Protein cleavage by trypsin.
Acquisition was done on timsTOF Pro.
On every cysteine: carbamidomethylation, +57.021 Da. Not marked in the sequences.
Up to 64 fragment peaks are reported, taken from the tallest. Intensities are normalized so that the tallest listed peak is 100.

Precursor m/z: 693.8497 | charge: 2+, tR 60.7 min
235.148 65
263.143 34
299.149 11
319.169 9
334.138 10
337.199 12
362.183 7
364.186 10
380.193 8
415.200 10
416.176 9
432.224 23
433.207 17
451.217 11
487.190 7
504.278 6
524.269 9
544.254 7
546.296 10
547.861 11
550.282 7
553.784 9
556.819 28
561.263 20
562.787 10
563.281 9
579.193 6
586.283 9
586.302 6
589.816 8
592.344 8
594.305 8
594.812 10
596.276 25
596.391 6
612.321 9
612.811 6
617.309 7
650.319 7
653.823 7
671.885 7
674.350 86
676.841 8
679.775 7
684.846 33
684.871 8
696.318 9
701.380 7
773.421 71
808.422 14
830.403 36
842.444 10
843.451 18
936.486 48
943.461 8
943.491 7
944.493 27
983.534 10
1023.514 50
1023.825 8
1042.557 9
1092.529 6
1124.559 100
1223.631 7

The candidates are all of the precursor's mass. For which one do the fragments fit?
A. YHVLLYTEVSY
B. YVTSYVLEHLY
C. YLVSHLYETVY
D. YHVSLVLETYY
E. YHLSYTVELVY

(B)

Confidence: 0.99
Fragment annotation: a2 (235.148) | b2 (263.143) | int. LEH-H2O (362.183) | b3 (364.186) | int. LEH (380.193) | y3 (432.224) | b4-H2O (433.207) | b4 (451.217) | y9-H2O^2+ (553.784) | y4 (561.263) | y9^2+ (562.787) | b10-H2O^2+ (594.305) | b10-H2O^2+ 13C (594.812) | b5-H2O (596.276) | y10^2+ (612.321) | y5 (674.350) | parent-H2O^2+ (684.846) | y6 (773.421) | b7-H2O (808.422) | y7 (936.486) | y8 (1023.514) | b9 (1092.529) | y9 (1124.559) | y10 (1223.631)